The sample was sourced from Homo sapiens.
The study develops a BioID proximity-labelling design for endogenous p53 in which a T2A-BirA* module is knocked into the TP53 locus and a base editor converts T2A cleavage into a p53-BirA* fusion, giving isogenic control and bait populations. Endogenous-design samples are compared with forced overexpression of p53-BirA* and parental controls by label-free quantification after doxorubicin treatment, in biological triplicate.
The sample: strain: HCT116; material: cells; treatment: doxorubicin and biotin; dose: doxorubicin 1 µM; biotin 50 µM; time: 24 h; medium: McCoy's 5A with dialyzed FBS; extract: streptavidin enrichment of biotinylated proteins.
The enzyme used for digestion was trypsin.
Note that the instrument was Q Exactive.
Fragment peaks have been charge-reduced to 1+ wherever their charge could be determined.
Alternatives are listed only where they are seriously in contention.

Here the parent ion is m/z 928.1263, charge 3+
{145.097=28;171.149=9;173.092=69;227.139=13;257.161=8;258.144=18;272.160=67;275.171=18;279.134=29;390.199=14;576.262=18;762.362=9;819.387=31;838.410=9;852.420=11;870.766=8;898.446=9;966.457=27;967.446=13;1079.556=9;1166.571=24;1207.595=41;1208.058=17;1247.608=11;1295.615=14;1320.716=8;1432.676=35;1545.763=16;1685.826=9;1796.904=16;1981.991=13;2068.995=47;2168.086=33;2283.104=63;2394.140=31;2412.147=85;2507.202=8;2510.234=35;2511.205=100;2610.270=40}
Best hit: TAVVEDVSWHLLHESLFGSVADDQK - 0.99
PTMs: none
Molecular formula: C124H188N32O41
Error: -1.4 ppm
Matched intensity: 81%
Protein match: Histone-binding protein RBBP4 (RBBP4, Q09028)
Protein positions: 227-251
Measured neutral mass: 2781.357 Da
Cleavage: one end was not made by the enzyme
Order not shown by the fragments: T1-A2, H10-L11, S19-V20, A21-D22, Q24-K25
Explained peaks: 145.097 a2, 173.092 b2, 257.161 y2-H2O, 258.144 y2-NH3, 272.160 b3, 275.171 y2, 390.199 y3, 576.262 y5, 762.362 y7, 819.387 y8, 852.420 b15 2+, 870.766 y23 3+, 898.446 y16 2+, 966.457 y9, 1079.556 y10, 1166.571 y11, 1247.608 y22-NH3 2+, 1295.615 y12, 1432.676 y13, 1545.763 y14, 1685.826 b15-H2O, 1981.991 y17, 2068.995 y18, 2168.086 y19, 2283.104 y20, 2394.140 y21-H2O, 2412.147 y21, 2511.205 y22, 2610.270 y23